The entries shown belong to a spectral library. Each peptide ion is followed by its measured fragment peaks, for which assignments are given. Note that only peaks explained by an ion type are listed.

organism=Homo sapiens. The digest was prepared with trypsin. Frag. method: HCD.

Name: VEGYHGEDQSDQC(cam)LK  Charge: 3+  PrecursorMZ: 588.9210
101.0712	63	Q immonium
102.0554	148	E immonium
110.0714	125	H immonium
129.1022	444	y1-H2O
130.0860	150	y1-NH3
136.0756	142	Y immonium
147.1126	253	y1
159.0761	109	internal EG-CO
187.0709	183	internal EG
201.1230	999	a2
229.1180	684	b2
260.1963	49	y2
420.2278	65	y3
531.2612	71	y4-NH3
548.2887	125	y4
658.7804	276	y11(2+)
663.3127	102	y5
750.3461	147	y6
760.3076	65	y13-NH3(2+)
768.8214	252	y13(2+)
824.3383	143	y14-H2O(2+)
833.3382	187	y14(2+)
861.3748	68	y7-NH3
887.3493	61	b8
1179.4972	147	y10
Reliability: very high

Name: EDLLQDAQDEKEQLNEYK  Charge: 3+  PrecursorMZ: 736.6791
101.0713	230	Q immonium
102.0552	273	a1
129.1022	517	y1-H2O
130.0863	175	y1-NH3
136.0757	635	Y immonium
147.1129	424	y1
201.1230	372	internal DL-CO
217.0814	124	a2
227.0663	249	b2-H2O
229.1175	236	internal DL
242.1498	197	internal LQ
244.0932	230	internal QD
245.0763	778	b2
258.1452	154	internal EK
310.1752	396	y2
315.1295	115	internal QDA
340.1506	294	b3-H2O
357.1774	133	internal LQD
358.1602	445	b3
453.2330	147	b4-H2O
553.2596	171	y4
648.3072	136	y10(2+)
666.3426	134	y5
703.8195	158	y11-NH3(2+)
747.8562	412	y12(2+)
796.8613	118	y13-NH3(2+)
805.3695	841	y13(2+)
860.3947	289	y14-H2O(2+)
860.8862	999	y14-NH3(2+)
869.3986	717	y14(2+)
923.4480	228	y7
925.9398	493	y15(2+)
982.4781	195	y16(2+)
1180.5717	127	y9
Reliability: very high

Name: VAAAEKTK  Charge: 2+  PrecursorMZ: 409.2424
102.0553	305	E immonium
115.0865	126	internal AA-CO
129.1022	778	y1-H2O
130.0861	252	y1-NH3
143.0819	119	internal AA
143.1178	744	a2
147.1126	374	y1
171.1126	616	b2
201.0864	54	internal AE
240.1338	105	internal EK-H2O
242.1491	72	b3
248.1609	56	y2
258.1445	75	internal EK
272.1234	47	internal AAE
324.1897	133	y6(2+)
359.7077	172	y7(2+)
376.2525	108	y3
400.2181	78	internal AAEK
430.2286	41	internal AEKT
487.2824	49	y4-H2O
505.3003	141	y4
576.3347	247	y5
629.3585	45	y6-H2O
647.3719	999	y6
718.4086	630	y7
Reliability: very high

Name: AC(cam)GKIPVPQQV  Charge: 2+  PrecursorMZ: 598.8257
101.0712	168	Q immonium
186.1235	142	internal GK
198.1237	91	internal PQ-CO
204.0795	111	a2
226.1183	718	internal PQ
228.1338	546	y2-H2O
229.1180	418	y2-NH3
232.0745	270	b2
246.1444	366	y2
257.1247	61	b5-NH3(2+)
289.0959	71	b3
314.1681	63	b6(2+)
346.1528	53	internal C(cam)GK
354.1767	487	internal PQQ
356.1924	63	y3-H2O
357.1771	62	y3-NH3
374.2032	54	y3
417.1916	187	b4
454.2289	332	y4-NH3
471.2552	922	y4
502.2792	74	a5
512.2645	115	b5-H2O
530.2750	731	b5
627.3229	94	b6
667.3785	163	y6
698.3999	233	a7
708.3812	66	b7-H2O
726.3957	999	b7
951.5063	208	b9
965.5805	169	y9
Reliability: very high